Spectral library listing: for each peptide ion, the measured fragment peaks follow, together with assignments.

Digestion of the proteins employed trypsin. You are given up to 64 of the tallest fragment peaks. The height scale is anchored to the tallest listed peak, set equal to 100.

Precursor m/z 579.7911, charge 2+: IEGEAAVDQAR
<pre>
127.087(12)
129.102(11)
136.076(8)
141.102(11)
144.113(5)
155.081(4)
158.092(5) y1-NH3
159.077(5) int. EG-CO
169.060(4) int. EG-H2O
169.098(15)
169.134(8)
175.119(32) y1
187.071(12) int. EG
195.077(7)
197.129(10)
201.088(5) int. EA
215.139(72) a2
215.159(5)
223.156(4)
226.154(23)
230.114(19)
243.134(37) b2
243.182(5)
246.157(6) y2
254.150(5)
258.108(13) int. GEA
268.166(6)
283.142(4)
298.104(11) int. EGE-H2O
300.155(13) b3
303.176(4)
316.114(7) int. EGE
323.134(4)
326.172(4)
329.145(4) int. GEAA
369.140(9)
374.214(41) y3
400.101(4)
402.246(7)
404.225(13)
436.218(9)
472.220(4)
489.239(24) y4
517.272(5)
519.253(8)
588.309(24) y5
632.335(7)
659.347(40) y6
730.384(45) y7
761.378(13)
774.413(8)
776.222(6)
800.392(5)
842.468(5)
859.425(6) y8
872.412(8)
887.489(12)
889.446(13)
890.310(6)
913.475(8)
916.448(100) y9
972.484(4)
1027.475(7) y10-H2O
1045.489(27) y10
</pre>
Match confidence: 99%

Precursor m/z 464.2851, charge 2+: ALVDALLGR
<pre>
120.081(32)
129.067(4)
129.102(12)
130.065(4)
130.086(6)
136.075(12)
136.974(7)
139.021(12)
147.047(4)
147.112(9)
150.951(4)
154.985(5)
156.010(4)
157.133(100) a2
158.093(8) y1-NH3
159.066(4)
170.092(4)
175.119(29) y1
185.129(61) b2
185.164(11)
187.071(5) int. DA
187.107(6) int. VD-CO
188.071(7)
197.129(8)
199.181(6) int. LL-CO
214.988(37)
215.104(9) int. VD
227.176(5) int. LL
232.140(12) y2
243.133(4)
244.972(4)
248.971(24)
251.068(12)
260.197(13)
266.983(9)
284.161(12)
286.140(10) int. VDA
300.155(10) int. DAL
308.000(6)
308.975(30)
321.127(4)
322.126(8)
322.190(6)
323.089(5)
326.014(4)
328.197(9) y3-NH3
345.224(15) y3
350.055(4)
359.027(6)
361.026(21)
371.229(5)
386.052(5)
387.084(33)
399.229(4)
410.533(4)
431.087(4)
458.308(17) y4
502.328(6)
518.306(4)
529.345(58) y5
582.299(4)
627.347(5) y6-NH3
644.371(76) y6
743.441(67) y7
</pre>
Match confidence: 99%

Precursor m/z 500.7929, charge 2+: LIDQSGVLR
<pre>
120.081(14)
127.087(5)
129.102(15)
130.086(4)
133.061(4)
136.076(24)
143.118(3)
147.113(4)
158.092(6) y1-NH3
159.076(2)
173.128(2)
175.119(42) y1
183.149(4)
185.165(6) int. VL-CO
199.180(100) a2
200.103(2)
201.123(3) int. ID-CO
213.160(2) int. VL
215.139(3)
219.150(3)
227.175(15) b2
229.117(3) int. ID
244.093(5) int. DQ
244.130(2) int. SGV
249.159(4)
251.067(5)
254.159(2)
255.145(2)
271.176(6) y2-NH3
272.172(4)
286.151(3)
288.203(8) y2
342.201(4) b3
370.136(2)
373.183(4)
374.215(4)
375.183(2)
388.146(2) int. DQSG
444.294(12) y4
458.271(2)
475.239(3)
485.244(3)
486.268(6)
514.307(5)
529.338(2)
531.324(24) y5
535.816(3)
545.338(3)
599.356(3)
612.292(5)
615.357(7)
641.377(4) y6-H2O
642.357(13) y6-NH3
654.358(3)
659.382(38) y6
740.396(2)
749.355(4)
756.399(4) y7-H2O
757.389(6) y7-NH3
768.399(12)
774.409(98) y7
853.490(5)
881.488(2)
887.494(13) y8
</pre>
Match confidence: 99%

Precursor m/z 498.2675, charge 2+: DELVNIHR
<pre>
120.081(24)
127.087(15)
129.102(14)
131.082(5)
136.076(90)
155.081(5)
156.138(8)
157.097(6)
158.092(11) y1-NH3
159.077(5)
159.113(10)
173.128(5)
175.119(72) y1
181.061(14)
183.149(14)
185.091(5)
185.165(16) int. LV-CO
193.097(23)
199.071(10)
200.139(5)
209.140(13)
211.144(5)
213.159(6) int. LV
214.119(5) int. VN
215.139(5)
217.082(62) a2
235.143(15)
237.135(9)
245.076(100) b2
252.145(5)
254.150(5)
265.937(5)
272.171(18)
295.152(10) y2-NH3
312.180(16) y2
319.690(5) y5^2+
323.944(6)
331.869(8)
341.914(5)
358.160(18) b3
379.238(5)
385.220(6)
409.231(8)
425.261(18) y3
428.234(7)
428.776(10)
449.002(5)
522.276(11) y4-NH3
532.820(8)
539.304(73) y4
597.309(6)
601.273(4)
615.305(5)
618.294(6)
619.345(15)
620.356(5)
621.346(6) y5-NH3
638.373(61) y5
649.345(5)
718.410(14)
734.428(5) y6-NH3
751.457(33) y6
806.406(6)
855.466(7)
</pre>
Match confidence: 99%

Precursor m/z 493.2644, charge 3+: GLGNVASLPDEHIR
<pre>
120.081(17)
127.050(9)
127.087(6)
129.103(6)
136.076(14)
143.118(100) a2
155.045(6)
157.134(4)
159.076(6) int. AS
169.097(5)
171.113(34) b2
172.072(34) int. GN
173.128(17) int. SL-CO
175.119(31) y1
185.092(4) int. PD-CO
185.165(10)
186.123(9) int. NV-CO
187.144(24)
197.165(4)
199.180(7)
201.123(7) int. SL
213.087(6) int. PD
214.119(6) int. NV
215.139(11)
223.108(4)
226.119(10)
228.134(7) b3
229.155(6)
240.134(8) int. VAS-H2O
243.146(6)
251.067(7)
254.150(7)
258.144(6) int. VAS
271.140(16) int. GNV
285.156(4) int. LGN
288.204(7) y2
297.155(17)
311.135(5)
325.151(7) b4-NH3
374.689(5) y6-H2O^2+
383.695(64) y6^2+
396.223(6)
408.232(4) y3-NH3
424.220(4) b5-NH3
425.262(15) y3
440.238(5) y7^2+
451.172(5)
475.210(4)
479.188(4) int. PDEH
495.197(14)
545.344(4)
554.304(35) y4
592.270(6) int. PDEHI
621.333(5)
658.427(5)
669.329(17) y5
749.354(6) y6-NH3
758.387(5)
766.383(98) y6
771.511(8)
772.362(7)
879.467(9) y7
966.499(25) y8
1037.536(18) y9
</pre>
Match confidence: 99%